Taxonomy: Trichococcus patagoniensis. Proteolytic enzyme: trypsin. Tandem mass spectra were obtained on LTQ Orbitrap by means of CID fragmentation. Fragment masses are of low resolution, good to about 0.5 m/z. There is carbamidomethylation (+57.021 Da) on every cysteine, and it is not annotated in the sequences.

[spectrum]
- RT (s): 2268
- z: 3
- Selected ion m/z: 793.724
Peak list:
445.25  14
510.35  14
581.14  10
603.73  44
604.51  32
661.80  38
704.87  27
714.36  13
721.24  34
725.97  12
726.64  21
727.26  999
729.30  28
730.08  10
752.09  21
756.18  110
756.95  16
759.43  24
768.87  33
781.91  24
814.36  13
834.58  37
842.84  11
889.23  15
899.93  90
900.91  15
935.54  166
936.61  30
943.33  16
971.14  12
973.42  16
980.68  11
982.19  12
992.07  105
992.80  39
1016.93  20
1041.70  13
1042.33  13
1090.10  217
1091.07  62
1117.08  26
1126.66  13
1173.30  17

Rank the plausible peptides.
1) LSPVLAMMKSDSTEHGFQLCK (confident)

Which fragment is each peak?
603.73: y10^2+; 704.87: y12^2+; 727.26: y19^3+; 756.18: y20^3+; 768.87: y13^2+; 899.93: y15^2+; 935.54: y16^2+; 992.07: y17^2+; 1090.10: y19^2+; 1117.08: b20^2+

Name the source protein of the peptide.
Aldehyde-alcohol dehydrogenase (C8U37_1337, A0A2T5I843), residues 351 to 371.